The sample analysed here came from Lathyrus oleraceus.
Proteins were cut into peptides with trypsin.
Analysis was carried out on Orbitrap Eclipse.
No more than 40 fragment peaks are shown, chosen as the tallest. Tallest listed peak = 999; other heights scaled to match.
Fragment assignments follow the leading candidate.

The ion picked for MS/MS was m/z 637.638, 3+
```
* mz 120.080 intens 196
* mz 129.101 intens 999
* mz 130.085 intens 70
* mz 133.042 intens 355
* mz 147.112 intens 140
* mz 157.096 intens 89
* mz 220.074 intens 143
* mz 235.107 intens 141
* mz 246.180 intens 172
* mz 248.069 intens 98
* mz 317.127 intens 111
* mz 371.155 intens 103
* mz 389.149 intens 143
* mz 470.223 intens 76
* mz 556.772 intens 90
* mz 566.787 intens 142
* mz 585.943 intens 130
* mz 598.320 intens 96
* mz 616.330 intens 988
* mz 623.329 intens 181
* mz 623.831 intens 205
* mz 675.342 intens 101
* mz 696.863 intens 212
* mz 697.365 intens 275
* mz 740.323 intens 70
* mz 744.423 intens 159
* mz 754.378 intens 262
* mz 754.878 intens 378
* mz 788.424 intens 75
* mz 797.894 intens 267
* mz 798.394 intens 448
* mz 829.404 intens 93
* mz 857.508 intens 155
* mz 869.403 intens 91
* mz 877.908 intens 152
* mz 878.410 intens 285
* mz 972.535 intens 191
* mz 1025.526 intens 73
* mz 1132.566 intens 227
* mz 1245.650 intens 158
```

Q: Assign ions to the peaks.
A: 120.080: Imm-F, 129.101: a2, 130.085: y1-17, 133.042: Imm-C(cam), 147.112: y1, 157.096: b2, 220.074: internal C[Carbamidomethyl]S-28, 246.180: y2, 248.069: internal C[Carbamidomethyl]S, 317.127: b3, 371.155: internal PGSE, 389.149: internal LC[Carbamidomethyl]D, 470.223: internal PGSEV, 566.787: y10^2, 598.320: y6-18, 616.330: y6, 623.329: y11^2, 623.831: y11^2 13C, 696.863: y12^2, 697.365: y12^2 13C, 744.423: y7, 754.378: y13^2, 754.878: y13^2 13C, 797.894: y14^2, 798.394: y14^2 13C, 857.508: y8, 877.908: y15^2, 878.410: y15^2 13C, 972.535: y9, 1132.566: y10, 1245.650: y11

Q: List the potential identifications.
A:
* GVC[Carbamidomethyl]SN[Deamidated]FLC[Carbamidomethyl]DLKPGSEVK (high)

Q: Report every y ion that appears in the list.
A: y1, y2, y6, y7, y8, y9, y10, y11, y12, y13, y14 and y15.

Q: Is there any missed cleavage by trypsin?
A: It has none.

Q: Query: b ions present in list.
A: b2 and b3.